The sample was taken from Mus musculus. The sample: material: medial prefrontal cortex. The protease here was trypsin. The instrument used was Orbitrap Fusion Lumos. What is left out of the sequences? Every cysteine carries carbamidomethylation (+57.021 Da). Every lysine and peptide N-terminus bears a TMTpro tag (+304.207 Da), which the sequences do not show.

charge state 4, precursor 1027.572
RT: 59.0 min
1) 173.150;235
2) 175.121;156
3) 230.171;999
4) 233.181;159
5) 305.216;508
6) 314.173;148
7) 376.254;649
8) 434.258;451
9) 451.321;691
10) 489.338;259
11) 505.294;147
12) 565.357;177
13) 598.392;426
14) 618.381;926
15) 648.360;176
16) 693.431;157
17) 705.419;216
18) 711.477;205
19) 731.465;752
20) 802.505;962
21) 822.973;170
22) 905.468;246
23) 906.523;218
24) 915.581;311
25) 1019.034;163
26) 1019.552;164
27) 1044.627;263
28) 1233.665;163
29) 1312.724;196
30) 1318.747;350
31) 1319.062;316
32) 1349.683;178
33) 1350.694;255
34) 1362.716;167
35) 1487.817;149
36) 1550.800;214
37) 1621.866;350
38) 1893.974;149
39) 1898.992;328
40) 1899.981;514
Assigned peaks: y1 = 451.32 | y2 = 598.39 | y3 = 711.48 | y8^2 = 822.97 | b1 = 376.25 | b2 = 489.34 | b3 = 618.38 | b4 = 731.47 | b5 = 802.51 | b6 = 915.58 | b7 = 1044.63 | int(ELA) = 314.17 | tag ion = 305.22
Best match: ALELAIEAGAEDVKEAEDEEEKNLFK (confidence 90%)
Mods: only the fixed ones | Chemical formula: C157[13C]28H300N34[15N]8O60 | Calculated mass: 4106.2417 Da | Explained intensity: 47% | From protein: Translational activator of cytochrome c oxidase 1 (Taco1, Q8K0Z7) | Species: Mus musculus | Observed mass: 4106.259 Da | Order not shown by the fragments: A8-D18, E19-N23